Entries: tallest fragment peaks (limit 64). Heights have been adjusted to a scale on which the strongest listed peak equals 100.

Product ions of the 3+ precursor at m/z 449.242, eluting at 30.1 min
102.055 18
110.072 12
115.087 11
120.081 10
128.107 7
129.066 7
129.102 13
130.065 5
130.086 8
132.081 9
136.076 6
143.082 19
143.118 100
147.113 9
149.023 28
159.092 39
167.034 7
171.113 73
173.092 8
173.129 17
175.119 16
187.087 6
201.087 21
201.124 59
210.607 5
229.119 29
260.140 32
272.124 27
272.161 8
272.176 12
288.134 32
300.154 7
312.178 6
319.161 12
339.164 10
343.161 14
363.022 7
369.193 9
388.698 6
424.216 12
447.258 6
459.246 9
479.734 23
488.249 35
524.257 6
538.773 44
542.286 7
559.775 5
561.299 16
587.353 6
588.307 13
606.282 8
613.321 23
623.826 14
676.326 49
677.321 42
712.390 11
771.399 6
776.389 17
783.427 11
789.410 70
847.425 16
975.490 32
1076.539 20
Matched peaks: 129.102 y1-H2O, 130.086 y1-NH3, 143.118 a2, 147.113 y1, 159.092 W immonium, 171.113 b2, 173.129 internal-VT-CO, 201.124 internal-VT, 260.140 internal-TW-CO, 272.161 internal-AVT, 288.134 internal-TW, 319.161 y3, 343.161 internal-IDN, 447.258 y4, 479.734 y8-NH3^2, 488.249 y8^2, 538.773 y9^2, 561.299 y5, 588.307 y10^2, 623.826 y11^2, 676.326 y6, 771.399 y7-H2O, 789.410 y7, 975.490 y8, 1076.539 y9
First choice: VAVTWIDNKGDK
Chance of being right: 99%
Chemical formula: C60H96N16O19
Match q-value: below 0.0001
Taxon: Cupriavidus necator
Neutral mass: 1344.704 Da
Residues the ladder does not order: G10-D11
Likely interfering peptide: VEAAEAVAM[Oxidation]FHR [z=3] - 175.119 y1, 229.119 b2, 300.154 b3, 312.178 y2, 459.246 y3, 606.282 y4, 677.321 y5, 776.389 y6, 847.425 y7

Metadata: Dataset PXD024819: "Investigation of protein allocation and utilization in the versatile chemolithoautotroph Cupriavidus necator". The material is from Cupriavidus necator H16. The sample: strain: H16 (DSM 428); genome: GCA_000009285.2; material: whole cells; setting: chemostat steady state; medium: minimal medium, ammonium limitation (fructose carbon source); dilution rate: 0.25 per hour. The digest was prepared with trypsin. Acquired on Q Exactive HF with HCD.